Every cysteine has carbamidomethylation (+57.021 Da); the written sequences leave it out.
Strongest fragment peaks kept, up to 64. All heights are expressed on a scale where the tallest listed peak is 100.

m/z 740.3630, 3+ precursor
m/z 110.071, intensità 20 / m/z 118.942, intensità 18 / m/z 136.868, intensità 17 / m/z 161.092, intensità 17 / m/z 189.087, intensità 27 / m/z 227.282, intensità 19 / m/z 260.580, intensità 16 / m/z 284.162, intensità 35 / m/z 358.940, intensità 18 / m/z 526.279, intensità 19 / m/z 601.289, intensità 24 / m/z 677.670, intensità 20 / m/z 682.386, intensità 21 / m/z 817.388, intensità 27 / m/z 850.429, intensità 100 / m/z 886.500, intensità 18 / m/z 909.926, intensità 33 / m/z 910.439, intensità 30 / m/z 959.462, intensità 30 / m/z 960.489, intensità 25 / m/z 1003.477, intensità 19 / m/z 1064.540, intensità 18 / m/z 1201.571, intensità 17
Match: TSIVWHFFHVDPQYTWR
Match probability: 90%
Matched intensity: 55%
Cleavages seen: 5 of 16
Order not shown by the fragments: T1-S2, W5-F8, H9-D11, P12-R17
What each peak is:
850.429 y6
1201.571 y9
601.289 y9^2+
909.926 y13^2+
959.462 y14^2+
677.670 y15^3+
189.087 b2
284.162 b3-H2O
161.092 a2
110.071 immonium H

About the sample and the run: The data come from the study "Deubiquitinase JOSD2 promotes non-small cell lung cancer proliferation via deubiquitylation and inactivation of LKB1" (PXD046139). The sample was obtained from Homo sapiens. The sample: material: cell lysate affinity pull-down. The proteins were cleaved with trypsin. MS2 spectra: HCD, acquired on Q Exactive Plus.